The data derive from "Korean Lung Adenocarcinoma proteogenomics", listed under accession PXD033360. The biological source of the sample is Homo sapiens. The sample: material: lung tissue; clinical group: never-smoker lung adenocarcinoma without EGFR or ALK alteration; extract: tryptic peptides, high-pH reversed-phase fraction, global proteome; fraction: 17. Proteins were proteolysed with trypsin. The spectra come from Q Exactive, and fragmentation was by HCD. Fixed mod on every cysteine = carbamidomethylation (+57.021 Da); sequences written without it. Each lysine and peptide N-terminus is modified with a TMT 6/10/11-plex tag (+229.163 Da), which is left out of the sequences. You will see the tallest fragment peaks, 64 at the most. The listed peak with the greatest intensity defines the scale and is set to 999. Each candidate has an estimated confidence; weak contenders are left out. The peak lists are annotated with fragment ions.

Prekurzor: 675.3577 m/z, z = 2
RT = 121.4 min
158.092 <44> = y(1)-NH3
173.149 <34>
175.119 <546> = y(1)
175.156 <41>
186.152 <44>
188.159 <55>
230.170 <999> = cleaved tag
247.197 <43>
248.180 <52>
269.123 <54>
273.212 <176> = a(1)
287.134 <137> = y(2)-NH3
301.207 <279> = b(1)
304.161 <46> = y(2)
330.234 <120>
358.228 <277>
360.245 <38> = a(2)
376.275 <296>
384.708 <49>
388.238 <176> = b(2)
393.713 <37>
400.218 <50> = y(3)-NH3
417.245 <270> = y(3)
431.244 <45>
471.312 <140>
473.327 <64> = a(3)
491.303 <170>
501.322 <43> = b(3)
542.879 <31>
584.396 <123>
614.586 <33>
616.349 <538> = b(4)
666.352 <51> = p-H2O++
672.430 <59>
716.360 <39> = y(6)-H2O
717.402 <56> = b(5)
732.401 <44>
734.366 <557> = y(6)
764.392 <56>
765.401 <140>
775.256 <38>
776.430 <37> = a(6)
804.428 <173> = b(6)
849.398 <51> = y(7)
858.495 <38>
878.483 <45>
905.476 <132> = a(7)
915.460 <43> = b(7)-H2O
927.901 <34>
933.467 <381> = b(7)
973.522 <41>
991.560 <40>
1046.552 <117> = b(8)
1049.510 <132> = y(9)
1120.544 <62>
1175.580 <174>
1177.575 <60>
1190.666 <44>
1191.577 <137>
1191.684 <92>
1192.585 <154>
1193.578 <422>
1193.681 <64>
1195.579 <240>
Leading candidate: ASLDTSELER (0.99)
PTMs: only the fixed ones
Molecular formula: C53[13C]4H97N14[15N]O22
Error: -2.1 ppm
Matched intensity: 59%
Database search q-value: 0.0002
Protein: Triple functional domain protein (TRIO, O75962)
Residues: 2121-2130
Protein's organism: Homo sapiens